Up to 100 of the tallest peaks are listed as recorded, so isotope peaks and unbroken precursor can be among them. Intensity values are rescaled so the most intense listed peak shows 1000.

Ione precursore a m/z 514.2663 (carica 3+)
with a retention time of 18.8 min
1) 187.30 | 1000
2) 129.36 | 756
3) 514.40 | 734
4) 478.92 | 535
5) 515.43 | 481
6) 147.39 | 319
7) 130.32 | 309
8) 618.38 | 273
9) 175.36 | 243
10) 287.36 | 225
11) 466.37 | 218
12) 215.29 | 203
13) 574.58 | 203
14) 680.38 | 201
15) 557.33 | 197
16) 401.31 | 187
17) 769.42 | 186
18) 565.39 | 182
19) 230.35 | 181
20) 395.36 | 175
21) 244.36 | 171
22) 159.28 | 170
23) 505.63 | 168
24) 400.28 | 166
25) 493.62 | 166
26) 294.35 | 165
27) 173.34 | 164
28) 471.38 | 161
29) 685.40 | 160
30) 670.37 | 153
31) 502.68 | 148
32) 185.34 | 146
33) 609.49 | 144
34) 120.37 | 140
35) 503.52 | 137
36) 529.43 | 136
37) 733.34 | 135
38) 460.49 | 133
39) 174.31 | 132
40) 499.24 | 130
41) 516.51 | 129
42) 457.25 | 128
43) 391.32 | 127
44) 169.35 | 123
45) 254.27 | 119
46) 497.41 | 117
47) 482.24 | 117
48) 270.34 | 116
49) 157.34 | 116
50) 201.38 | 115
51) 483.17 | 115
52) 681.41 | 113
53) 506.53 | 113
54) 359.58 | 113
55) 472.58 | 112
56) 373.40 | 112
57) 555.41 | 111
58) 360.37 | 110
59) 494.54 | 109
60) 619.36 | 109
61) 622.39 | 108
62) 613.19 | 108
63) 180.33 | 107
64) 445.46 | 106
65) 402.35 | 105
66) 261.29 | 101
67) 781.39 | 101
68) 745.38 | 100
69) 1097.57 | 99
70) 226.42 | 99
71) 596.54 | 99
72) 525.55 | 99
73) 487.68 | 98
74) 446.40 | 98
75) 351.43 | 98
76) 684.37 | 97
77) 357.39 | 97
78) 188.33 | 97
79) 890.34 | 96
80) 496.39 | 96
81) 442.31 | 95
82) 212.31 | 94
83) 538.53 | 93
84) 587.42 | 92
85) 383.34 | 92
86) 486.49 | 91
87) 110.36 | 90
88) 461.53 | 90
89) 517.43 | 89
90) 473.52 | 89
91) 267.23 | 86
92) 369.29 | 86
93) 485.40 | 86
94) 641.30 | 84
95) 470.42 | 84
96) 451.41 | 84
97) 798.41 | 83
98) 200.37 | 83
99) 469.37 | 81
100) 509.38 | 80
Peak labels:
147.39 y1 +K
294.35 y2 +F
395.36 y3 +T
466.37 y4 +A
565.39 y5 +V
680.38 y6 +D
781.39 y7 +T
391.32 y7^2
1097.57 y10 +TNT
215.29 b2 +DV
538.53 b10^2
129.36 y1-18
187.30 a2
120.37 immonium F
681.41 y6 iso1
Peptide matches:
1) DVTKTNTTDVATFK [99%]
PTMs: none; Molecular formula: C66H109N17O25; Calculated monoisotopic mass: 1539.7781 Da; Precursor error: -0.6 ppm; Backbone bonds with an ion: 9 of 13; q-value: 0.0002; Organism: Escherichia coli; Observed mass: 1539.777 Da; Residues whose order the peaks leave open: D1-V2, T3-K4, T5-T7

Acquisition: The biological source of the sample is Escherichia coli. Overnight Mueller-Hinton II broth cultures pelleted; lysis in deoxycholate buffer with heat and sonication, reduction, alkylation, acetone precipitation, trypsin digestion; nano-LC C18 90-min gradient, Orbitrap Fusion Lumos DDA, HCD with ion trap MS/MS. Recorded for this sample: material: cell pellet; medium: Mueller-Hinton II broth; time: overnight culture. The proteins had been digested by trypsin. Spectra were recorded on Orbitrap Fusion Lumos using HCD fragmentation. Fragment m/z values are accurate only to about 0.5.